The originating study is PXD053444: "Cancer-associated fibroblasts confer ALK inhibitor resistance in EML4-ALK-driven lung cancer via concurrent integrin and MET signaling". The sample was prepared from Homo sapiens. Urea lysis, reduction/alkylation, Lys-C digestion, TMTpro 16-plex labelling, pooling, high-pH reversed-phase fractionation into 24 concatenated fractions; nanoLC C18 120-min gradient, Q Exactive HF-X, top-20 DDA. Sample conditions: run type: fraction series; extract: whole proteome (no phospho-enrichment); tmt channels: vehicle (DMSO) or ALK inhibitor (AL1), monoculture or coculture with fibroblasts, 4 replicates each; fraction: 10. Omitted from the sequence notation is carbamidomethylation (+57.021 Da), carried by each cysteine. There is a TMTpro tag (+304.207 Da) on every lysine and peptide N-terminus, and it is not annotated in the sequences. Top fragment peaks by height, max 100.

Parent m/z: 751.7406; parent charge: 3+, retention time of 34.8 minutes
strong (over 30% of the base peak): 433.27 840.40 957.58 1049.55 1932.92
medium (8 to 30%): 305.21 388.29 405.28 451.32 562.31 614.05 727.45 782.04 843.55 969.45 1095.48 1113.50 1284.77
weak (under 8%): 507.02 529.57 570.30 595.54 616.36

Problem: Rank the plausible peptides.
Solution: QEYDESGPSIVHRK
Est. probability: 0.99
Alternative assignments: none

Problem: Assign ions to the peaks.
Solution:
ion	m/z
y1	451.32
y4	843.55
y9	1284.77
b1	433.27
b2	562.31
b4	840.40
b5	969.45
b7	1113.50
y3-NH3	727.45
b7-H2O	1095.48
a1	405.28
cleaved tag	305.21

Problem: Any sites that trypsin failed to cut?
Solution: No cut occurred after R13, so the count is 1.

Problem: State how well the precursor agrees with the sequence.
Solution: Theoretical m/z = 751.7422, thus error = -2.1 ppm.